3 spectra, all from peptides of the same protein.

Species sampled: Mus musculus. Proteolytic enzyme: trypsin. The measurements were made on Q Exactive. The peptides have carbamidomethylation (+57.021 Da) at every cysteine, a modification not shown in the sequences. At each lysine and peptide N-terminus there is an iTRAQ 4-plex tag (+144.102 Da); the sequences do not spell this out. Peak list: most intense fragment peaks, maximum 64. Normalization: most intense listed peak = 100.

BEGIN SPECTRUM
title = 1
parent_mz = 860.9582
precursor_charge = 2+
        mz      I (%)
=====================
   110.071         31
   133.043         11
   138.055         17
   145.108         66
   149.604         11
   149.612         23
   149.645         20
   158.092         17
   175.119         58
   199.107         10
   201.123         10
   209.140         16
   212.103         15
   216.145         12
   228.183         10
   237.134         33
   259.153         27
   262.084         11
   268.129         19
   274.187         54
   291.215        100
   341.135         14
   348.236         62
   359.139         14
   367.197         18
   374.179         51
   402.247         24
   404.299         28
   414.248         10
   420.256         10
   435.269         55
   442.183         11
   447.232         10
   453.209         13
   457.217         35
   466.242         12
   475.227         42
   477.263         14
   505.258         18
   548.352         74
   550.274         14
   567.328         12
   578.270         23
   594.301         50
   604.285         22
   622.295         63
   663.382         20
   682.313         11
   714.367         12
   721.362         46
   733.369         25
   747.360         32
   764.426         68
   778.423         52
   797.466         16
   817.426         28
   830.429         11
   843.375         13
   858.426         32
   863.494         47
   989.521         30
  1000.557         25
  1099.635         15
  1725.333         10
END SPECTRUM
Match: NDTFVHVTDLSGK
How sure: 99%
Fragment matches:
| m/z | ion |
|---|---|
| 110.071 | immonium H |
| 145.108 | whole tag |
| 201.123 | VT internal |
| 209.140 | VH-CO internal |
| 237.134 | VH internal |
| 259.153 | b1 |
| 274.187 | y1-NH3 |
| 291.215 | y1 |
| 348.236 | y2 |
| 374.179 | b2 |
| 435.269 | y3 |
| 447.232 | a3 |
| 453.209 | HVTD internal |
| 457.217 | b3-H2O |
| 475.227 | b3 |
| 548.352 | y4 |
| 594.301 | a4 |
| 604.285 | b4-H2O |
| 622.295 | b4 |
| 663.382 | y5 |
| 721.362 | b5 |
| 764.426 | y6 |
| 830.429 | a6 |
| 858.426 | b6 |
| 863.494 | y7 |
| 1000.557 | y8 |

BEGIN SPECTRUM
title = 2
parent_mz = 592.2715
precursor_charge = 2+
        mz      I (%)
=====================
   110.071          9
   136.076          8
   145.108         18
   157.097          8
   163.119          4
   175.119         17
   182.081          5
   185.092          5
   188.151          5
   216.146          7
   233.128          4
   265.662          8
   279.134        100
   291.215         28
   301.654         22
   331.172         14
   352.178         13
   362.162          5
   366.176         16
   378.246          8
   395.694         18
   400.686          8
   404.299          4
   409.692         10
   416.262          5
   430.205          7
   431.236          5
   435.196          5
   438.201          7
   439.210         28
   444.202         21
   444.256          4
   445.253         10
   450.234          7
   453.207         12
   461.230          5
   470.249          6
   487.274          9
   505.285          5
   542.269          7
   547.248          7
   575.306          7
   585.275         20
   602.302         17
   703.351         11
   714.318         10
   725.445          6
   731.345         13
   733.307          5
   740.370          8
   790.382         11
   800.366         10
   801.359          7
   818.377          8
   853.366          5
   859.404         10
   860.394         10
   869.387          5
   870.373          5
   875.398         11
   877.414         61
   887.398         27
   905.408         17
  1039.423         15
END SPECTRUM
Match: ADRDESSPY
How sure: 99%
Fragment matches:
| m/z | ion |
|---|---|
| 136.076 | immonium Y |
| 145.108 | whole tag |
| 157.097 | SP-CO internal |
| 182.081 | y1 |
| 185.092 | SP internal |
| 188.151 | a1 |
| 216.146 | b1 |
| 279.134 | y2 |
| 301.654 | b4 2+ |
| 331.172 | b2 |
| 366.176 | b5 2+ |
| 400.686 | b6-H2O 2+ |
| 409.692 | b6 2+ |
| 444.202 | b7-H2O 2+ |
| 470.249 | b3-NH3 |
| 487.274 | b3 |
| 585.275 | b4-NH3 |
| 602.302 | b4 |
| 703.351 | a5 |
| 714.318 | b5-NH3 |
| 731.345 | b5 |
| 790.382 | a6 |
| 800.366 | b6-H2O |
| 818.377 | b6 |
| 853.366 | y7 |
| 877.414 | a7 |
| 887.398 | b7-H2O |
| 905.408 | b7 |

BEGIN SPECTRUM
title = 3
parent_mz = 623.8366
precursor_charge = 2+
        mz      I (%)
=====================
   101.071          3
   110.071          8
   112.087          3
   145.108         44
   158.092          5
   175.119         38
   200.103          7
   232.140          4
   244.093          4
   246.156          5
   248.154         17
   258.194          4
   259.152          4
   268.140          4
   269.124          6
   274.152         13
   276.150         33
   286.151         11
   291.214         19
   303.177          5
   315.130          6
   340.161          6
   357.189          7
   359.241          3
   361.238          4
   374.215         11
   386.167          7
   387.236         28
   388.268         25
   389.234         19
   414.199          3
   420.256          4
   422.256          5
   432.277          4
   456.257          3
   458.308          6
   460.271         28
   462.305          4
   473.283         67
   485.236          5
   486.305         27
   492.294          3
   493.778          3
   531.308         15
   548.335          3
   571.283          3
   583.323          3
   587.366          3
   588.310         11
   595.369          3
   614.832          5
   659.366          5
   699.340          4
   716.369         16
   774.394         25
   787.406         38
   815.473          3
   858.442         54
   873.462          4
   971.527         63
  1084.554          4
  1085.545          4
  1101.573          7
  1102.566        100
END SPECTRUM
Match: MLAAQDVAQR
How sure: 99%
Fragment matches:
| m/z | ion |
|---|---|
| 101.071 | immonium Q |
| 112.087 | immonium R-NH3 |
| 145.108 | whole tag |
| 158.092 | y1-NH3 |
| 175.119 | y1 |
| 200.103 | AQ internal |
| 244.093 | QD internal |
| 248.154 | a1 |
| 276.150 | b1 |
| 286.151 | y2-NH3 |
| 303.177 | y2 |
| 315.130 | AQD internal |
| 357.189 | y3-NH3 |
| 361.238 | a2 |
| 374.215 | y3 |
| 386.167 | AAQD internal |
| 389.234 | b2 |
| 414.199 | AQDV internal |
| 432.277 | a3 |
| 456.257 | y4-NH3 |
| 460.271 | b3 |
| 473.283 | y4 |
| 531.308 | b4 |
| 571.283 | y5-NH3 |
| 588.310 | y5 |
| 614.832 | p-H2O 2+ |
| 659.366 | b5 |
| 699.340 | y6-NH3 |
| 716.369 | y6 |
| 774.394 | b6 |
| 787.406 | y7 |
| 858.442 | y8 |
| 873.462 | b7 |
| 971.527 | y9 |

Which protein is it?
Small ribosomal subunit protein uS11 (Rps14, P62264).

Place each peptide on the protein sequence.
NDTFVHVTDLSGK (38-50), ADRDESSPY (64-72), MLAAQDVAQR (75-84).

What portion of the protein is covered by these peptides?
32 of 151 amino acid residues (21%).